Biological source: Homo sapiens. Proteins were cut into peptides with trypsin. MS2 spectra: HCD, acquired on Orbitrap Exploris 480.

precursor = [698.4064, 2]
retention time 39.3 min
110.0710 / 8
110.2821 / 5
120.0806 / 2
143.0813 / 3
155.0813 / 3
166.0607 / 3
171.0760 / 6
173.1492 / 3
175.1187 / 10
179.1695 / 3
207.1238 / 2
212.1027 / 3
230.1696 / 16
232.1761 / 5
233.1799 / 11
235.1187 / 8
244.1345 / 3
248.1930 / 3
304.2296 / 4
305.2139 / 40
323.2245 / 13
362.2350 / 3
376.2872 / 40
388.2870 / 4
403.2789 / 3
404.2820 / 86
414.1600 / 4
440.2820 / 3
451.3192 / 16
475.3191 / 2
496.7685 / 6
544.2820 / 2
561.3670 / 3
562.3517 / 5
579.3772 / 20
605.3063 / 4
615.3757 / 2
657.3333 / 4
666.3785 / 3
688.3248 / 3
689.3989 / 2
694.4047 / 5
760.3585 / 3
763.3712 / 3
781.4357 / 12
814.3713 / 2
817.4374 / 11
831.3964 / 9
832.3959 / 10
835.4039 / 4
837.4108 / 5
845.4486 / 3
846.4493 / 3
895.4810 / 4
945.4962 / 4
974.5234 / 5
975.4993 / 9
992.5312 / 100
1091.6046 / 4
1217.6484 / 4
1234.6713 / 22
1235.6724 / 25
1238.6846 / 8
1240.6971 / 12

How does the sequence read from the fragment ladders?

The precursor has m/z 698.4064 and charge 2+, which gives a neutral mass of 1394.798 Da.

Starting from water plus a proton (19.018), the y series reads from the C-terminus:
y1 451.3192: +432.3014 = K(+304.21)
y2 579.3772: +128.0580 = Q
y3 694.4047: +115.0275 = D
y4 781.4357: +87.0310 = S
y5 895.4810: +114.0453 = N
y6 992.5312: +97.0502 = P
Between the last y ion and the whole peptide (MH+): 403.27 = V with the terminal +304.21

b ladder from the N-terminus, baseline proton = 1.007:
b1 404.2820: +403.2747 = V with the terminal +304.21
b3 615.3757: +211.0937 = a gap, perhaps N + P
b5 817.4374: +202.0617 = a gap, perhaps A + M, or D + S
b6 945.4962: +128.0588 = Q
MH+ less water exceeds the last b ion by 432.30, corresponding to K(+304.21)

The sequence assigned to this spectrum is (+304.21)-VPNSDQK(+304.21), and its computed mass is 1394.801 Da.

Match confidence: secure
Peak identities:
y1	451.3192
y2	579.3772
y3	694.4047
y4	781.4357
y5	895.4810
y6	992.5312
y6^2+	496.7685
b1	404.2820
b3	615.3757
b5	817.4374
b6	945.4962
y2-H2O	561.3670
y2-NH3	562.3517
y6-H2O	974.5234
y6-NH3	975.4993
a1	376.2872
prec-H2O^2+	689.3989
PN internal	212.1027
PNSD internal	414.1600
intact tag	305.2139